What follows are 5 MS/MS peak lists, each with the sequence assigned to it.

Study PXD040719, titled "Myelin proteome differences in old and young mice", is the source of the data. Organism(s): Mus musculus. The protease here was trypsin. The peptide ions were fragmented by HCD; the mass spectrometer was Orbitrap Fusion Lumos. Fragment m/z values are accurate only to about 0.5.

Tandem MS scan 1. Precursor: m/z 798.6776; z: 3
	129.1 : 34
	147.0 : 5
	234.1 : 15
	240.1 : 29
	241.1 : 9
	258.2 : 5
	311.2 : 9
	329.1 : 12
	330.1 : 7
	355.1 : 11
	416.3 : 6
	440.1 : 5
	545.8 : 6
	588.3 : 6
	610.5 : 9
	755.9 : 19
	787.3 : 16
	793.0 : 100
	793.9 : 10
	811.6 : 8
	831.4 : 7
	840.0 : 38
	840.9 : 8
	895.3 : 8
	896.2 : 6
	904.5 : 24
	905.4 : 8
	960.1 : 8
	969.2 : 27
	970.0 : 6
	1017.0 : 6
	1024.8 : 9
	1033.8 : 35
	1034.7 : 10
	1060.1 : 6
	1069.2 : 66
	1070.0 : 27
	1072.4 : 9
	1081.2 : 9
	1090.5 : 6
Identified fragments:
y1 +K	147.0
y2 +S	234.1
y7	831.4
y10 +GSD	1090.5
y10 2+	545.8
y11 2+ +E	610.5
y15 2+	811.6
y16 2+ +G	840.0
y17 2+ +E	904.5
y18 2+ +E	969.2
y19 2+ +E	1033.8
y20 2+ +A	1069.2
y21 3+ +K	755.9
b2 +EK	258.2
b3 +A	329.1
b20 2+	1081.2
y1-H2O	129.1
y18-H2O 2+	960.1
y20-H2O 2+	1060.1
b2-H2O	240.1
b3-H2O	311.2
b4-H2O	440.1
y19-H2O 2+ or y19-NH3 2+	1024.8
p-H2O 3+	793.0
Proposed peptide: EKAEEEGGSEEEGSDRSPQESK
Estimated probability: 0.99
Competing matches: none
Error: +0.3 ppm
Explained intensity: 76%

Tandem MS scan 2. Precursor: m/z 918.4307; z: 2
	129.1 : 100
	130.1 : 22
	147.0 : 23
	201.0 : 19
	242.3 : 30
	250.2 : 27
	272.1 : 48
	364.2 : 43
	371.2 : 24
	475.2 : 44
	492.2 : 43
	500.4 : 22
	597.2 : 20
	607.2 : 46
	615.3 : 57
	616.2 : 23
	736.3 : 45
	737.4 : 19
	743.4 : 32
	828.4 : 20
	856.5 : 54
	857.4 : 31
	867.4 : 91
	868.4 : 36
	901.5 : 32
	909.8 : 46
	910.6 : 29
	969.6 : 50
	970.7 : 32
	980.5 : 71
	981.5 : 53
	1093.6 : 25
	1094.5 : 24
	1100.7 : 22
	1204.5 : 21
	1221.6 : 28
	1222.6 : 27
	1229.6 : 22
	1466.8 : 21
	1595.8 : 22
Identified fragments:
y1 +K	147.0
y2 +C	250.2
y3 +N	364.2
y4 +Q	492.2
y5 +D	607.2
y6 +E	736.3
y7 +M	867.4
y8 +I	980.5
y9 +I	1093.6
y10 +Q	1221.6
b2 +KL	242.3
b3 +E	371.2
b4 +E	500.4
b5 +D	615.3
b6 +Q	743.4
b7 +I	856.5
b8 +I	969.6
b9 +M	1100.7
b10 +E	1229.6
y1-H2O	129.1
y10-NH3	1204.5
b5-H2O	597.2
a7	828.4
p-H2O 2+	909.8
b5 M+1	616.2
y6 M+1	737.4
b7 M+1	857.4
y7 M+1	868.4
b8 M+1	970.7
y8 M+1	981.5
Proposed peptide: KLEEDQIIMEDQNCK
Estimated probability: 0.99
Competing matches: none
Error: +1.5 ppm
Explained intensity: 80%

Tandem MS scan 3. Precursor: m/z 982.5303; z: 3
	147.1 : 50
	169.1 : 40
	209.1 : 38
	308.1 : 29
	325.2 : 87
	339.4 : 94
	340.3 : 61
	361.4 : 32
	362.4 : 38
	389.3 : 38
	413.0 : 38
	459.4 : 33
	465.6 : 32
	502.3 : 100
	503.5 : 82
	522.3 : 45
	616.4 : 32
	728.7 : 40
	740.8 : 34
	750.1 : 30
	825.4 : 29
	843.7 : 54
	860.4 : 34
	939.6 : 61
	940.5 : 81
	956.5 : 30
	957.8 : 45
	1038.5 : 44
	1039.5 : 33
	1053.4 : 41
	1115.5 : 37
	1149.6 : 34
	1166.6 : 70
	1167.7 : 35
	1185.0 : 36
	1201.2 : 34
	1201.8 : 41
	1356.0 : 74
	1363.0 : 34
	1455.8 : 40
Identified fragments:
y1 +K	147.1
y4 +QQV	502.3
y8	956.5
y13	1455.8
b2 +AH	209.1
b3 +V	308.1
b5 +TL	522.3
b9 2+	413.0
b11 +DV	1038.5
b12 +Q	1166.6
y6 or y13 2+	728.7
b17 2+ or y7-H2O	825.4
b11 M+1	1039.5
b12 M+1	1167.7
Proposed peptide: AHVTLGCAADVQPVQTGLDLLDILQQVK
Estimated probability: 0.99
Competing matches: none
Error: -0.0 ppm
Explained intensity: 33%

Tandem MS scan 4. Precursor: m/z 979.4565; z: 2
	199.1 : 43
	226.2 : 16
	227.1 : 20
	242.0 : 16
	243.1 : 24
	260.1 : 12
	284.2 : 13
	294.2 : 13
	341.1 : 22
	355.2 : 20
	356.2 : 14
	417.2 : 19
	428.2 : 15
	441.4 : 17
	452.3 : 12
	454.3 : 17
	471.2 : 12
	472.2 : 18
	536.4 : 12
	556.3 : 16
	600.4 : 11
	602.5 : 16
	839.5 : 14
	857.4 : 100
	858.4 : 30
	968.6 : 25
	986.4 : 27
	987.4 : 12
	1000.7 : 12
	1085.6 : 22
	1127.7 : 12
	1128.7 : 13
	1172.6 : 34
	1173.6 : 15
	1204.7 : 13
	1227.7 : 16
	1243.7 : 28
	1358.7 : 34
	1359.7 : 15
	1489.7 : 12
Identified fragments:
y2 +FK	294.2
y3 +F	441.4
y4 +D	556.3
y7 +PCT	857.4
y8 +E	986.4
y9 +V	1085.6
y10 +S	1172.6
y11 +A	1243.7
y12 +D	1358.7
y13 +M	1489.7
b2 +LI	227.1
b3 +Q	355.2
b5 +NM	600.4
y7-H2O	839.5
y8-H2O	968.6
b4-NH3	452.3
a2	199.1
y7 M+1	858.4
y8 M+1	987.4
y10 M+1	1173.6
y12 M+1	1359.7
Proposed peptide: LIQNMDASVEPCTDFFK
Estimated probability: 0.99
Competing matches: none
Error: +1.2 ppm
Explained intensity: 64%

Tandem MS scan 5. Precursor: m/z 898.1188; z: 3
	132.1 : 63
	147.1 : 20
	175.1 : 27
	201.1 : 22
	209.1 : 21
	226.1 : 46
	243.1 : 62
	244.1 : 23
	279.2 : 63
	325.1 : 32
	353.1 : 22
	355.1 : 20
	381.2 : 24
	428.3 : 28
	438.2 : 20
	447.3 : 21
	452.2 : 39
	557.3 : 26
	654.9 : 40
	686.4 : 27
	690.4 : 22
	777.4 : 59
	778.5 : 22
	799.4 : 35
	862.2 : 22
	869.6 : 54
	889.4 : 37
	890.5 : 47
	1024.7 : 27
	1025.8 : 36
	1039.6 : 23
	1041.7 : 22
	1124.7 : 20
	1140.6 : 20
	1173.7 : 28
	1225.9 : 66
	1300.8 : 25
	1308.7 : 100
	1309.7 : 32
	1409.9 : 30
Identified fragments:
y1 +K	147.1
y3 +HA	355.1
y9	1039.6
y10 +T	1140.6
y12 +PA	1308.7
y12 2+	654.9
y13 +T	1409.9
y23 2+	1225.9
b2 +NQ	243.1
b8	799.4
b10 +EI	1041.7
y2-NH3	201.1
b2-NH3	226.1
a6	557.3
y12 M+1	1309.7
Proposed peptide: NQPGSTLTEILETPATGQQELEHAK
Estimated probability: 0.90
Competing matches: none
Error: -0.2 ppm
Explained intensity: 41%